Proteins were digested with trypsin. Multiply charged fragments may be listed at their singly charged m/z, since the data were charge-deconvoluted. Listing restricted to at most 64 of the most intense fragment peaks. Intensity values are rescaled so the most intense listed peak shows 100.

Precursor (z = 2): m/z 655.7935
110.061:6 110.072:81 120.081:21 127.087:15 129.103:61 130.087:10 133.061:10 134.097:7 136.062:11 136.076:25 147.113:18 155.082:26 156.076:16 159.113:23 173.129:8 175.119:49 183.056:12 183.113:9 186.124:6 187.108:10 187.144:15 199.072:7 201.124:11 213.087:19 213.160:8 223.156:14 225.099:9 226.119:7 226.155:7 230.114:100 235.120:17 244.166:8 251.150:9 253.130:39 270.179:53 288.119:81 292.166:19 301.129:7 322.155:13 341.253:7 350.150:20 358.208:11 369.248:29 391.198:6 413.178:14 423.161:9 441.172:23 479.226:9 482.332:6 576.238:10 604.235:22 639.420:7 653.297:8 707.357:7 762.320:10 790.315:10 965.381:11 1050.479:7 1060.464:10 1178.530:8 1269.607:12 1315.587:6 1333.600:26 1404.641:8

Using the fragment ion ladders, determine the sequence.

At charge 2+, a precursor m/z of 655.7935 gives a neutral mass of 1309.572 Da.

y ions read from the C-terminal end; the starting point is water plus a proton (19.018):
y1 133.061: +114.043 = N
y2 230.114: +97.053 = P
y3 358.208: +128.094 = K
y5 707.357: +349.149 = possibly W + Y
Going from the last y ion to the whole peptide (MH+): 603.22 = a gap, not read here

The b series goes from the N-terminus, and its starting value is a proton (1.007):
b(n) 441.172: +440.165 = a gap, not read here
b(n) 604.235: +163.063 = Y
b(n) 790.315: +186.080 = W
b(n) 1178.530: +388.215 = a gap, not read here
MH+ minus water minus the last b ion: 114.04 = N

Given the precursor mass, the b ion at 790.315 and the y ion at 358.208 break bonds that are 163.06 apart: Y

What the steps support is <440.165>YWYKPN; they leave the rest open.

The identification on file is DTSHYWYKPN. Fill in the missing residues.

DTSH weighs 440.166, for the gap of 440.165.
Its calculated mass is 1309.573 Da, and the precursor gives 1309.572.

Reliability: very strong
Interpreted peaks: 110.07 H immonium, 133.06 y1, 136.08 Y immonium, 199.07 b2-H2O, 213.09 y2-NH3, 230.11 y2, 358.21 y3, 413.18 a4, 423.16 b4-H2O, 441.17 b4, 576.24 a5, 604.24 b5, 707.36 y5, 762.32 a6, 790.32 b6, 1178.53 b9